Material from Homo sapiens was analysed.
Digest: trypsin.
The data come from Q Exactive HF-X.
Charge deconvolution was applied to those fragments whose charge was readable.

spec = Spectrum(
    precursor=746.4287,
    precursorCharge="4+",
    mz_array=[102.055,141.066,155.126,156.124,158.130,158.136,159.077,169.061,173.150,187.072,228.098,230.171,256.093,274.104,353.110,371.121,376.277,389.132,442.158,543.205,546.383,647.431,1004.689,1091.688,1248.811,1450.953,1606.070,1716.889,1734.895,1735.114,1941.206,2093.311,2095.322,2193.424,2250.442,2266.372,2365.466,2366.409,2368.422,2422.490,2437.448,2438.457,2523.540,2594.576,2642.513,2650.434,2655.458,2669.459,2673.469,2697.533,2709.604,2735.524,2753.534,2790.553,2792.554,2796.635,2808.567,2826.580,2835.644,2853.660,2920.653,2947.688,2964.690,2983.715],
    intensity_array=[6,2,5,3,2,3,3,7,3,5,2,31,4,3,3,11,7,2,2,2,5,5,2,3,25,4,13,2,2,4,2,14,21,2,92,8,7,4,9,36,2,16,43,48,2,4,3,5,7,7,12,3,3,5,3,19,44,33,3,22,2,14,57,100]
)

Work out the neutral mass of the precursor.
From (m/z − 1.00728) × 4 we get 2981.686 Da.

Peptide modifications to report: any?
Reportable modification: yes; a TMT 6/10/11-plex tag on K11, a TMT 6/10/11-plex tag on K13, a TMT 6/10/11-plex tag on K16 and a TMT 6/10/11-plex tag on K20.

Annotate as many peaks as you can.
102.055 a1 | 159.077 a2 | 169.061 b2-H2O | 187.072 b2 | 230.171 intact tag | 256.093 b3-H2O | 274.104 b3 | 371.121 b4-H2O | 376.277 y1 | 389.132 b4 | 442.158 b5-H2O | 543.205 b6-H2O | 546.383 y3 | 647.431 y4 | 1004.689 y5 | 1248.811 y7 | 1606.070 y8 | 1716.889 b13-H2O | 1734.895 b13 | 1735.114 y9 | 2193.424 y11 | 2250.442 y12 | 2365.466 y13 | 2422.490 y14 | 2523.540 y15 | 2594.576 y16 | 2709.604 y17 | 2796.635 y18 | 2835.644 y19-H2O | 2853.660 y19

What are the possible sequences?
EGSDATGDGTK(+229.16)EK(+229.16)PFK(+229.16)TGLK(+229.16)
Match probability: 99%
Competing matches: none